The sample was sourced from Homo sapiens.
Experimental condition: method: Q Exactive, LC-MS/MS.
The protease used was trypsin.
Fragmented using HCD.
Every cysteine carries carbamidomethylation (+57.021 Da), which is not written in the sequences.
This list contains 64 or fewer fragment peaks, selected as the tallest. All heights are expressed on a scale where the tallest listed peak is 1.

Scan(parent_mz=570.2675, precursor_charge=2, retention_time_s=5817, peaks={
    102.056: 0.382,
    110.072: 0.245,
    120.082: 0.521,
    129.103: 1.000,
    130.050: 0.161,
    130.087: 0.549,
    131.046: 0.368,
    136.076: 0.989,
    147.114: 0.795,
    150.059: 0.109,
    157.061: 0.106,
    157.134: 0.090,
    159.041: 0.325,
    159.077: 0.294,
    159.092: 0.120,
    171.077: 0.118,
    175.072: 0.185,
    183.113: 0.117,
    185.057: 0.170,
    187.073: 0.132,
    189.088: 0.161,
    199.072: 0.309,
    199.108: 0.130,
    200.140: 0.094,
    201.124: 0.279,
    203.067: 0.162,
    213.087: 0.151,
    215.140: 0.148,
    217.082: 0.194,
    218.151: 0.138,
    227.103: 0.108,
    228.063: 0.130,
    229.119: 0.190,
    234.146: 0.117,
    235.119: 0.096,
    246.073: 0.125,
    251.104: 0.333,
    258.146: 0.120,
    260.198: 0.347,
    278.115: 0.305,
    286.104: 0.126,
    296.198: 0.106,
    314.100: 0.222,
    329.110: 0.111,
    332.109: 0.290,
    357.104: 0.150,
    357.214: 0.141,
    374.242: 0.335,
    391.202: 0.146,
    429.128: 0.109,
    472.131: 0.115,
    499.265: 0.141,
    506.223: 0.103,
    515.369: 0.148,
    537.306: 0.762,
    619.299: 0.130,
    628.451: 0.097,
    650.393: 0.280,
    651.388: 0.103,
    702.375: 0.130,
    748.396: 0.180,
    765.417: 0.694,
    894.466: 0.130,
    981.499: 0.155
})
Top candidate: [Carbamyl]-DSEDIYNLK [99%]
Elemental formula: C48H74N12O20 | Theoretical neutral mass: 1138.5142 Da | Precursor mass error: +5.4 ppm | Backbone bonds with an ion: 8 of 8 | From protein: Carboxymethylenebutenolidase homolog (CMBL, Q96DG6) | Protein positions: 160-168 | Species: Homo sapiens | Order not shown by the fragments: none
Annotated peaks:
m/z 129.103: y1-H2O
m/z 136.076: immonium Y
m/z 147.114: y1
m/z 537.306: y4
m/z 765.417: y6
m/z 130.087: y1-NH3
m/z 102.056: immonium E
m/z 131.046: a1
m/z 260.198: y2
m/z 374.242: y3
m/z 159.041: b1
m/z 199.072: int. SE-H2O
m/z 278.115: int. YN
m/z 332.109: int. SED
m/z 650.393: y5
m/z 201.124: int. DI-CO
m/z 314.100: int. SED-H2O
m/z 217.082: int. SE
m/z 229.119: int. DI
m/z 748.396: y6-NH3
m/z 189.088: int. SE-CO
m/z 981.499: y8
m/z 357.104: b3-H2O
m/z 391.202: int. IYN
m/z 357.214: y3-NH3
m/z 228.063: b2-H2O
m/z 894.466: y7
m/z 246.073: b2
m/z 472.131: b4-H2O
m/z 506.223: int. DIYN